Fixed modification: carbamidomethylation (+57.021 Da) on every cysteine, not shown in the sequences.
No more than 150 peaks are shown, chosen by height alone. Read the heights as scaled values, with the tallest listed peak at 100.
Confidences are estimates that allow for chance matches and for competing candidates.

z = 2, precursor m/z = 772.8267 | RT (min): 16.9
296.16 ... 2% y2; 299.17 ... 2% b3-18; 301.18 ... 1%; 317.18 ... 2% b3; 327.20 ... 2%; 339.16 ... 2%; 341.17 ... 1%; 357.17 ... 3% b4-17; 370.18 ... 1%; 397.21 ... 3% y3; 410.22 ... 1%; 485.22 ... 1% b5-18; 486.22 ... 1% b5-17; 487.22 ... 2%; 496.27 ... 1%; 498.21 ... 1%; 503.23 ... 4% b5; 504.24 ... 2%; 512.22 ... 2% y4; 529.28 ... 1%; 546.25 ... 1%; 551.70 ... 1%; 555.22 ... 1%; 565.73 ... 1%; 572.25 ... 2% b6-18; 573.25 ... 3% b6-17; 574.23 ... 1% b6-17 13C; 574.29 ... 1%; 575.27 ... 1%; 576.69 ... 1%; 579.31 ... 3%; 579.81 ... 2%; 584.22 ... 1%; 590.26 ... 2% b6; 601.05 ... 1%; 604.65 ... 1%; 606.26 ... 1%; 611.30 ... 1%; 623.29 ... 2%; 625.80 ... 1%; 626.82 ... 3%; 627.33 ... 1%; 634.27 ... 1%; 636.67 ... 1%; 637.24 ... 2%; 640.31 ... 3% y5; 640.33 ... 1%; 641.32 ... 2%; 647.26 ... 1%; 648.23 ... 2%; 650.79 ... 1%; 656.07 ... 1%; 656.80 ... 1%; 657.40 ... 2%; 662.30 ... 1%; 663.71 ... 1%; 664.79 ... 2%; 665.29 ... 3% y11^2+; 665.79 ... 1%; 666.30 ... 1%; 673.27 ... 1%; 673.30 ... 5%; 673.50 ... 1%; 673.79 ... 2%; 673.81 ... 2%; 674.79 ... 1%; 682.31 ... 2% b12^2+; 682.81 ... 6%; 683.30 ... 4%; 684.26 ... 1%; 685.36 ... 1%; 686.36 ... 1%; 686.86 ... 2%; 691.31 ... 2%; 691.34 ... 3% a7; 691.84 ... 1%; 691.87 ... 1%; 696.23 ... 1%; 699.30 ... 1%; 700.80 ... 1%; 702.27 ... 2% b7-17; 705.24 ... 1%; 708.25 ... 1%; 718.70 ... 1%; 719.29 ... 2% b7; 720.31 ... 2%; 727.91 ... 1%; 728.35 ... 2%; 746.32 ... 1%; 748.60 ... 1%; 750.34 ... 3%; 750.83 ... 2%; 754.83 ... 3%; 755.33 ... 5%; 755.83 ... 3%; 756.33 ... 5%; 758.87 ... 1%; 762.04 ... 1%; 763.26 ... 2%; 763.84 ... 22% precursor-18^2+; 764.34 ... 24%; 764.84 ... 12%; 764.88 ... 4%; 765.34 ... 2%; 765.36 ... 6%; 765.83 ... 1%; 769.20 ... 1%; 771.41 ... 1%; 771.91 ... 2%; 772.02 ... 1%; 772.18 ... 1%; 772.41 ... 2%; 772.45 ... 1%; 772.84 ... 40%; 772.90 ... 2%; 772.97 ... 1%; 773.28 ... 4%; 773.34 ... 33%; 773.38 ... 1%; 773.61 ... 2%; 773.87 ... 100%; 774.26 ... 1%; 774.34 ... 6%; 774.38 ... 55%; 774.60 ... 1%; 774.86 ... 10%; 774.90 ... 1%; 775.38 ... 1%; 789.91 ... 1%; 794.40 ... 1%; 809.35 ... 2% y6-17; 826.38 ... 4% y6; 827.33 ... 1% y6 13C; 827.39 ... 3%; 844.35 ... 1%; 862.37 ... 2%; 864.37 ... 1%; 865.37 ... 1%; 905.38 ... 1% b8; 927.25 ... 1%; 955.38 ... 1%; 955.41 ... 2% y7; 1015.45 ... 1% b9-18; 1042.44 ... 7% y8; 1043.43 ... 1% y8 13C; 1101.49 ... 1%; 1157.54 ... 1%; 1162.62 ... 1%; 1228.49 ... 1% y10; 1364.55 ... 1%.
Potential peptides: {"QSTGESEWKDTNY": "99%"}
Precursor mass error: -2.5 ppm
Share of listed intensity explained: 16%
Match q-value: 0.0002
Organism: Homo sapiens
Measured neutral mass: 1543.639 Da

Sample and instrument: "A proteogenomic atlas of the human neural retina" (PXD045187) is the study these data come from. The specimen is from Homo sapiens. Digestion of the proteins employed chymotrypsin. Instrument used: timsTOF Pro 2. MS2 resolution: low (0.5 m/z tolerance).